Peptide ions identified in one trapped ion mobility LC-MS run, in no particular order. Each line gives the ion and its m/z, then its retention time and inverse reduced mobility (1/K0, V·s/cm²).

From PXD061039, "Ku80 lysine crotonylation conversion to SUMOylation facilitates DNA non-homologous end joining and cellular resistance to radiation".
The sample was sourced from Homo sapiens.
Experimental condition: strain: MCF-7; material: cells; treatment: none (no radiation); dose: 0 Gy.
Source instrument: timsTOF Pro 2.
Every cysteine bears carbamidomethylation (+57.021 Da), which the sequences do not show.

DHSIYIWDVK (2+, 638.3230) RT 42.5 min; 1/K0 = 0.969
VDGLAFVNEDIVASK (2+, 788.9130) RT 56.5 min; 1/K0 = 1.068
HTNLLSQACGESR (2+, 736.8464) RT 9.3 min; 1/K0 = 1.003
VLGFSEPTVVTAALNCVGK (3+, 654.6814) RT 74.8 min; 1/K0 = 0.966
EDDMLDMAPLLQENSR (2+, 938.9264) RT 67.1 min; 1/K0 = 1.134
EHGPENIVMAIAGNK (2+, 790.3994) RT 40.7 min; 1/K0 = 1.051
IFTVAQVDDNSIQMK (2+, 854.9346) RT 46.9 min; 1/K0 = 1.104
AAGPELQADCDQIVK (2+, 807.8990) RT 26.8 min; 1/K0 = 1.062
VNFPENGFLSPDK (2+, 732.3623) RT 47.0 min; 1/K0 = 1.016
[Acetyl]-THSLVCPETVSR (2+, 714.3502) RT 22.3 min; 1/K0 = 0.983
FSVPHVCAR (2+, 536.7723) RT 17.8 min; 1/K0 = 0.886
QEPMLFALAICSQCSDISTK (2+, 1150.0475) RT 74.2 min; 1/K0 = 1.287
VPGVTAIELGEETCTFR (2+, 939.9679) RT 55.0 min; 1/K0 = 1.140
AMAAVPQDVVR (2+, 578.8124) RT 24.1 min; 1/K0 = 0.924
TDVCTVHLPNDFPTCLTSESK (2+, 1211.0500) RT 52.5 min; 1/K0 = 1.287
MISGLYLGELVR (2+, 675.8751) RT 65.4 min; 1/K0 = 0.999
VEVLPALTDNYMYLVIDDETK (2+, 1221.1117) RT 83.3 min; 1/K0 = 1.326
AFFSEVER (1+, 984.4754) RT 26.0 min; 1/K0 = 1.162
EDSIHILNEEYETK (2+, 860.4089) RT 30.5 min; 1/K0 = 1.107
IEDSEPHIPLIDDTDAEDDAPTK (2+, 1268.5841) RT 49.2 min; 1/K0 = 1.307
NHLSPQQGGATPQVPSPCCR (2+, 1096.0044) RT 16.6 min; 1/K0 = 1.196
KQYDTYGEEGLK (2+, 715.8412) RT 8.9 min; 1/K0 = 1.004
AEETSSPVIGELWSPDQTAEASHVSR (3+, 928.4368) RT 50.3 min; 1/K0 = 1.012
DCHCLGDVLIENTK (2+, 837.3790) RT 34.6 min; 1/K0 = 1.070
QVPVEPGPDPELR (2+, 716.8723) RT 27.7 min; 1/K0 = 0.963
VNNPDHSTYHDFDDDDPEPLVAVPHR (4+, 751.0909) RT 33.4 min; 1/K0 = 0.983
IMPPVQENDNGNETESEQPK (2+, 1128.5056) RT 18.6 min; 1/K0 = 1.200
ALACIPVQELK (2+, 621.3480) RT 40.4 min; 1/K0 = 0.958
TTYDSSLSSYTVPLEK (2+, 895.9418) RT 44.9 min; 1/K0 = 1.114
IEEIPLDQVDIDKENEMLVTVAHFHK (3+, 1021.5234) RT 67.1 min; 1/K0 = 1.175
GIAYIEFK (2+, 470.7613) RT 37.8 min; 1/K0 = 0.834
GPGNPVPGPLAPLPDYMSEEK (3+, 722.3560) RT 60.8 min; 1/K0 = 0.900
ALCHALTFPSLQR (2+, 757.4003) RT 38.8 min; 1/K0 = 1.048
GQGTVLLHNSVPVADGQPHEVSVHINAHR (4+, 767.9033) RT 28.3 min; 1/K0 = 1.029
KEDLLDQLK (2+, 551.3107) RT 25.8 min; 1/K0 = 0.897
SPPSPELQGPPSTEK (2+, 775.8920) RT 16.9 min; 1/K0 = 1.027
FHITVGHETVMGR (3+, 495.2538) RT 22.9 min; 1/K0 = 0.847
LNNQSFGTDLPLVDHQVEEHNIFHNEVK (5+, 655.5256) RT 52.1 min; 1/K0 = 0.910
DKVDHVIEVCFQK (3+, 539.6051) RT 26.2 min; 1/K0 = 0.837
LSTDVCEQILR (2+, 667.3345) RT 35.8 min; 1/K0 = 0.977
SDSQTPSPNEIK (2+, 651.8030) RT 8.9 min; 1/K0 = 0.935
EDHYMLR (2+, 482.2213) RT 7.5 min; 1/K0 = 0.840
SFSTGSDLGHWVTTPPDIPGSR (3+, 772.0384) RT 55.7 min; 1/K0 = 0.911
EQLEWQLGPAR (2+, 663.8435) RT 39.9 min; 1/K0 = 0.949
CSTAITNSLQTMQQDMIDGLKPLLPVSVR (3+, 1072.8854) RT 84.8 min; 1/K0 = 1.086
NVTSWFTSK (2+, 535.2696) RT 34.1 min; 1/K0 = 0.867
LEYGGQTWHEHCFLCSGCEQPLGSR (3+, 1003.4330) RT 38.2 min; 1/K0 = 1.041
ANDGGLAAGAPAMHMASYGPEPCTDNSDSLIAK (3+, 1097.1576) RT 49.4 min; 1/K0 = 1.090
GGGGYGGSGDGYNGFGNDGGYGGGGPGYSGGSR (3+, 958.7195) RT 29.0 min; 1/K0 = 0.958
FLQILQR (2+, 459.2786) RT 37.0 min; 1/K0 = 0.820
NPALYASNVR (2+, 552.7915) RT 13.3 min; 1/K0 = 0.905
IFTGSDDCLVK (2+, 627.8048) RT 27.9 min; 1/K0 = 0.946
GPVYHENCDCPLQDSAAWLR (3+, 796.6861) RT 44.4 min; 1/K0 = 0.929